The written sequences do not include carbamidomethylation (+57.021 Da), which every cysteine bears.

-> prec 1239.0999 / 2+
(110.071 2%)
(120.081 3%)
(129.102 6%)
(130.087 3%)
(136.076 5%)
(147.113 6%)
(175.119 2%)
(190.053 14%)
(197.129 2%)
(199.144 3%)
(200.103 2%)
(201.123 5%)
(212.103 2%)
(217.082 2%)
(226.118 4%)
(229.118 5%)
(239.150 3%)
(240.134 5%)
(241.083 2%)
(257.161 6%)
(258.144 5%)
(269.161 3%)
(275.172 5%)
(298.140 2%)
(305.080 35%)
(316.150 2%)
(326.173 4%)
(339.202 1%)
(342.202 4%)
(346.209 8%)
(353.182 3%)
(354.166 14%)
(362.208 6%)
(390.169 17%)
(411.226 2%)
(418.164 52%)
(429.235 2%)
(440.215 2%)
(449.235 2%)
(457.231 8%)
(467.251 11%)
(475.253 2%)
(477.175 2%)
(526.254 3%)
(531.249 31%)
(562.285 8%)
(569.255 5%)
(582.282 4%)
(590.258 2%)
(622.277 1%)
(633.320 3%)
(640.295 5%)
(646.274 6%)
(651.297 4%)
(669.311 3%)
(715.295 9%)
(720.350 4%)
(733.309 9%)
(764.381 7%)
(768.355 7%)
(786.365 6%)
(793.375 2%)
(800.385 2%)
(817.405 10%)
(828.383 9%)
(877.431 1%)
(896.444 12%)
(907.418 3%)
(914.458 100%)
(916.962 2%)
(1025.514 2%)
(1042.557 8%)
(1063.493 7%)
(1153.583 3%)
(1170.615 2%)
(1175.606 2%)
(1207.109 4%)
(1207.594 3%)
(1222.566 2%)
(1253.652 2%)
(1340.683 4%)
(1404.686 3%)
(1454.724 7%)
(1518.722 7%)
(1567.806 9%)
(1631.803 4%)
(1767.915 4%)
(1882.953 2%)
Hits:
* [+42.0106]-M[+15.9949]DLLDSILNSM[+15.9949]QKPPSASEAQK (99%)
Calculated mass: 2476.1825 Da | Precursor error: +1.1 ppm | Intensity explained: 81% | Stretches of unproven order: S10-M11
Interpreted peaks: 147.113 -> y1; 275.172 -> y2; 346.209 -> y3; 475.253 -> y4; 562.285 -> y5; 633.320 -> y6; 720.350 -> y7; 817.405 -> y8; 914.458 -> y9; 1042.557 -> y10; 1170.615 -> y11; 1404.686 -> y13; 1518.722 -> y14; 1631.803 -> y15; 190.053 -> b1; 305.080 -> b2; 418.164 -> b3; 531.249 -> b4; 646.274 -> b5; 733.309 -> b6; 129.102 -> y1-H2O; 130.087 -> y1-NH3; 257.161 -> y2-H2O; 258.144 -> y2-NH3; 800.385 -> y8-NH3; 896.444 -> y9-H2O; 1153.583 -> y11-NH3; 1253.652 -> y12-CH4SO; 1340.683 -> y13-CH4SO; 1454.724 -> y14-CH4SO; 1567.806 -> y15-CH4SO; 1767.915 -> y17-CH4SO; 1882.953 -> y18-CH4SO; 241.083 -> b2-CH4SO; 354.166 -> b3-CH4SO; 467.251 -> b4-CH4SO; 669.311 -> b6-CH4SO; 715.295 -> b6-H2O; 828.383 -> b7-H2O; 390.169 -> a3; 200.103 -> AQ internal; 201.123 -> SI internal; 217.082 -> SE internal; 229.118 -> DL internal; 298.140 -> LDS-H2O internal; 316.150 -> LDS internal; 342.202 -> DLL internal; 353.182 -> PPSA internal; 429.235 -> LLDS internal; 440.215 -> PPSAS internal; 457.231 -> DLLD internal; 477.175 -> NSM[+15.9949]Q internal; 569.255 -> PPSASE internal

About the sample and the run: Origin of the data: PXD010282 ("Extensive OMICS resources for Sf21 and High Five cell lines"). The study covers Spodoptera frugiperda and Trichoplusia ni. Sample details: strain: Sf21; material: cells; extract: tryptic peptides, high pH reversed-phase prefractionated; method: MaxQuant Andromeda peak list, HCD FTMS. The peptides come from proteins digested with trypsin. Processing: isotope clusters collapsed and converted to charge 1; other peaks left as measured.